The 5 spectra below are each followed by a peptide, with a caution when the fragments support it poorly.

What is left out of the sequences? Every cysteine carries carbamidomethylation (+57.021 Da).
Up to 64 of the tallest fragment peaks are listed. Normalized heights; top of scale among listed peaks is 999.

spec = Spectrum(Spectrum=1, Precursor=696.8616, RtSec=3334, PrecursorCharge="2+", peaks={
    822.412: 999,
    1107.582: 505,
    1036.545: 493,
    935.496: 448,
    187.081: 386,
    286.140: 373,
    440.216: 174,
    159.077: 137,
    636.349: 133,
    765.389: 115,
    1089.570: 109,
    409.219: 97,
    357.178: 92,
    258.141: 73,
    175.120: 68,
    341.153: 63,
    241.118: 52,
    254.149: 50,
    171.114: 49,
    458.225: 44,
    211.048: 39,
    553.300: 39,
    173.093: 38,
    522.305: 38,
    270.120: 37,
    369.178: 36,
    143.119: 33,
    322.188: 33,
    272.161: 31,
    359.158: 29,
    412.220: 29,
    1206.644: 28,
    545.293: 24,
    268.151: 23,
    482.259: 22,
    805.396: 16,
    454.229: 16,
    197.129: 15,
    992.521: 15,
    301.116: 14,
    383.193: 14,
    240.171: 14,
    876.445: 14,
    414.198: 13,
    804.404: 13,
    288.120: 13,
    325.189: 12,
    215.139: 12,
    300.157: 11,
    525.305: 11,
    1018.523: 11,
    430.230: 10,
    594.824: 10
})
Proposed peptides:
1. DAVATIGENISFR (almost certain, 99%)
Fragment ions: 143.119 int(AV-CO), 159.077 a2, 171.114 int(AV), 173.093 int(AT), 175.120 y1, 197.129 int(TI-H2O), 215.139 int(TI), 254.149 int(VAT-H2O), 272.161 int(VAT), 286.140 b3, 300.157 int(IGE), 301.116 int(GEN), 322.188 y2, 357.178 b4, 409.219 y3, 414.198 int(IGEN), 430.230 a5, 440.216 b5-H2O, 458.225 b5, 522.305 y4, 545.293 y10-H2O++, 553.300 b6-H2O, 594.824 y11-H2O++, 636.349 y5, 765.389 y6, 804.404 y7-H2O, 822.412 y7, 935.496 y8, 1036.545 y9, 1089.570 y10-H2O, 1107.582 y10, 1206.644 y11

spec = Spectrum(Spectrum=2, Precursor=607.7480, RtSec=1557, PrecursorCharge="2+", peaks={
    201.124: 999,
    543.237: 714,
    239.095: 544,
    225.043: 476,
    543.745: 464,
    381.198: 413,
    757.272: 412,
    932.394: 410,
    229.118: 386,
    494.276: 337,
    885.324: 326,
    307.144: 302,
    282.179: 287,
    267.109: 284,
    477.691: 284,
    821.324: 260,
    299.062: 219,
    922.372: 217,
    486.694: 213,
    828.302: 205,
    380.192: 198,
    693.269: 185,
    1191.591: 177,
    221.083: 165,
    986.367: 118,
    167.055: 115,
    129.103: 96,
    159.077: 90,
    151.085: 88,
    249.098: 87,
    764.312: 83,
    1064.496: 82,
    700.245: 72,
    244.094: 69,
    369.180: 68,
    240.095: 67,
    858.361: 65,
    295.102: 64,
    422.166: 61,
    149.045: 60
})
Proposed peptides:
1. DLTGAGMM[Oxidation]DCK (more likely than not, 65%)
2. DLTGAGM[Oxidation]MDCK (less likely, 35%)
The site of the modification is ambiguous.
Fragment ions for the first candidate: 129.103 y1-H2O, 201.124 a2, 229.118 b2, 307.144 y2, 369.180 b4-H2O, 422.166 y3, 693.269 y6-CH4SO, 700.245 y5, 757.272 y6, 821.324 y8-CH4SO, 828.302 y7, 885.324 y8, 922.372 y9-CH4SO, 986.367 y9

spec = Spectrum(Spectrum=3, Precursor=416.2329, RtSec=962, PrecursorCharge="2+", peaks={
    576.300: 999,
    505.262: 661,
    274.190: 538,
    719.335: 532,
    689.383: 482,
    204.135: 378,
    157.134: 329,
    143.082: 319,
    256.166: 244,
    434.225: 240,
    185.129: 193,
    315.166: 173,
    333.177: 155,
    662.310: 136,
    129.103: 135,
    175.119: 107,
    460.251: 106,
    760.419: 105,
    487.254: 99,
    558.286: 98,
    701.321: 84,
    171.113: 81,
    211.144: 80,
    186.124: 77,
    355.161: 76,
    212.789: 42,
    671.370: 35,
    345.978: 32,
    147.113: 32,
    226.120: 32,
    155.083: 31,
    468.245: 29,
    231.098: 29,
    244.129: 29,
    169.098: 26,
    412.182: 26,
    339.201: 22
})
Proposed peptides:
1. AALAATEGK (almost certain, 99%)
Fragment ions: 129.103 y1-H2O, 143.082 b2, 147.113 y1, 157.134 int(AL-CO), 185.129 int(AL), 186.124 y2-H2O, 204.135 y2, 231.098 int(TE), 244.129 y5-H2O++, 256.166 b3, 315.166 y3-H2O, 333.177 y3, 434.225 y4, 487.254 y5-H2O, 505.262 y5, 558.286 y6-H2O, 576.300 y6, 671.370 y7-H2O, 689.383 y7, 760.419 y8

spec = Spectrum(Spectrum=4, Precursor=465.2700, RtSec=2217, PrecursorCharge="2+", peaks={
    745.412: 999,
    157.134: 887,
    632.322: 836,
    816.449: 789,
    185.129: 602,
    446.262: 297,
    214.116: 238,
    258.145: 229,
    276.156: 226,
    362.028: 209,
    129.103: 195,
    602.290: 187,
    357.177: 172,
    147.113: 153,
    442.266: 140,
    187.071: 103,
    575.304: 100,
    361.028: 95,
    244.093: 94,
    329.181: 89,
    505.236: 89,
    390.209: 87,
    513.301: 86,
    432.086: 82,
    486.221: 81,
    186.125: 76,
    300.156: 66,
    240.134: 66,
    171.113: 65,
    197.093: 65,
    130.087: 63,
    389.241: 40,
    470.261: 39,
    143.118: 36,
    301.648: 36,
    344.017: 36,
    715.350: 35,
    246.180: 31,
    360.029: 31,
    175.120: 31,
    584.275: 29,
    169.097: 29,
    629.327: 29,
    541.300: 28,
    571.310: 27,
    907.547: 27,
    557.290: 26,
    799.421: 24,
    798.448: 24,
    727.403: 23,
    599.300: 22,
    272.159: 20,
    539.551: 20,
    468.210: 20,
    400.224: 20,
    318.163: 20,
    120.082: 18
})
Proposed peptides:
1. IALGEGIEK (almost certain, 99%)
Fragment ions: 129.103 y1-H2O, 130.087 y1-NH3, 143.118 int(LG-CO), 147.113 y1, 157.134 a2, 171.113 int(LG), 185.129 b2, 187.071 int(GE), 244.093 int(GEG), 258.145 y2-H2O, 276.156 y2, 300.156 int(LGE), 357.177 int(LGEG), 389.241 y3, 446.262 y4, 513.301 a6, 541.300 b6, 557.290 y5-H2O, 575.304 y5, 632.322 y6, 727.403 y7-H2O, 745.412 y7, 799.421 y8-NH3, 816.449 y8

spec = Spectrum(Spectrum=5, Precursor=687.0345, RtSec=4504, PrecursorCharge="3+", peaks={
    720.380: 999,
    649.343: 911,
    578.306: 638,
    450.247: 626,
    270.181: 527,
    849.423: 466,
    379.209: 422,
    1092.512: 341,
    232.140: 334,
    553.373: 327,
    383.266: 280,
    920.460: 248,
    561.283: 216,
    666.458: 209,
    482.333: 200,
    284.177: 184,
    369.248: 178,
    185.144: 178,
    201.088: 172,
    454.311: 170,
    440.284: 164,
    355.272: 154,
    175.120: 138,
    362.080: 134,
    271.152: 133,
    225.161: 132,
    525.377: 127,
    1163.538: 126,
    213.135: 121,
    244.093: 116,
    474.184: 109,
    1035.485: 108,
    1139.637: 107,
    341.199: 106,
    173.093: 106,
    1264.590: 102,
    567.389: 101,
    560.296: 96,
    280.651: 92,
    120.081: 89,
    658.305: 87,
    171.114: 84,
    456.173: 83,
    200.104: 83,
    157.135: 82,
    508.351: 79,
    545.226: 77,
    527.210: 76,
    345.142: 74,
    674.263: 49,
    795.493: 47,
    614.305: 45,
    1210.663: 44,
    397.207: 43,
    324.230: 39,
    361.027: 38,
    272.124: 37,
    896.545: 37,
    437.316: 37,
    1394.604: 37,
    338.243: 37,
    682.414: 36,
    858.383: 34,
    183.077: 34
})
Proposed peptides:
1. LGVLVAIETAGDAEAAQAFGR (almost certain, 99%)
Fragment ions: 120.081 F immonium, 171.114 b2, 173.093 int(TA), 175.120 y1, 183.077 int(AE-H2O), 200.104 int(AQ), 201.088 int(AE), 232.140 y2, 244.093 int(AGD), 270.181 b3, 272.124 int(AEA), 345.142 int(TAGD), 355.272 a4, 369.248 int(GVLV), 379.209 y3, 383.266 b4, 450.247 y4, 482.333 b5, 525.377 a6, 553.373 b6, 561.283 y5-NH3, 578.306 y5, 649.343 y6, 666.458 b7, 720.380 y7, 795.493 b8, 849.423 y8, 896.545 b9, 920.460 y9, 1035.485 y10, 1092.512 y11, 1139.637 b12, 1163.538 y12, 1210.663 b13, 1264.590 y13

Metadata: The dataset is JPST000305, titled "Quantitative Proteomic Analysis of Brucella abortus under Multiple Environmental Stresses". Species of origin: Brucella abortus. Sample details: strain: 104-M; material: cells. Digestion of the proteins employed trypsin. Run on Q Exactive.